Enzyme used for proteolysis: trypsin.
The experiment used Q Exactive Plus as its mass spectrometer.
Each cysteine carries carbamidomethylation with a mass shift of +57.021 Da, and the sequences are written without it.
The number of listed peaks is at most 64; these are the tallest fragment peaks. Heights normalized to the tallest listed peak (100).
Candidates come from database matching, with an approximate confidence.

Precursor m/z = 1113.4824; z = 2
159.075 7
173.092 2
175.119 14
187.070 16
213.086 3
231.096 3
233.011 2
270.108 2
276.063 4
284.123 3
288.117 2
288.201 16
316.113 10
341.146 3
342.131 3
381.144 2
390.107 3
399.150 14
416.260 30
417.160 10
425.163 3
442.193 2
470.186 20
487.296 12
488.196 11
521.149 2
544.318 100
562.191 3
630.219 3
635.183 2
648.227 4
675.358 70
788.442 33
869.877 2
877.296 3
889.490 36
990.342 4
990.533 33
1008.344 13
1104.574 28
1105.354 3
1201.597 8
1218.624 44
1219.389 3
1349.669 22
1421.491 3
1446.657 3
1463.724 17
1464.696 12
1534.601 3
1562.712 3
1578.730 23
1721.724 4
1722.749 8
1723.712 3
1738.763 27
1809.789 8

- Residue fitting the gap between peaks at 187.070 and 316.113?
  A difference of 129.043 is observed; it matches glutamate (E), residue mass 129.043.

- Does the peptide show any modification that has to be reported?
  Nope.

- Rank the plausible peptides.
  DAETACDNMNNTTLMGAQLR - 99%

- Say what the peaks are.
  159.08 = a2 | 173.09 = int TA | 175.12 = y1 | 187.07 = b2 | 213.09 = int ET-H2O | 231.10 = int ET | 276.06 = int CD | 288.12 = a3 | 288.20 = y2 | 316.11 = b3 | 390.11 = int CDN | 399.15 = b4-H2O | 416.26 = y3 | 417.16 = b4 | 470.19 = b5-H2O | 487.30 = y4 | 488.20 = b5 | 521.15 = int CDNM | 544.32 = y5 | 630.22 = b6-H2O | 648.23 = b6 | 675.36 = y6 | 788.44 = y7 | 869.88 = y15(2+) | 877.30 = b8 | 889.49 = y8 | 990.53 = y9 | 1008.34 = b9 | 1104.57 = y10 | 1105.35 = b10-NH3 | 1201.60 = y11-NH3 | 1218.62 = y11 | 1219.39 = b11-NH3 | 1349.67 = y12 | 1421.49 = b13-NH3 | 1578.73 = y14 | 1721.72 = y15-NH3 | 1738.76 = y15 | 1809.79 = y16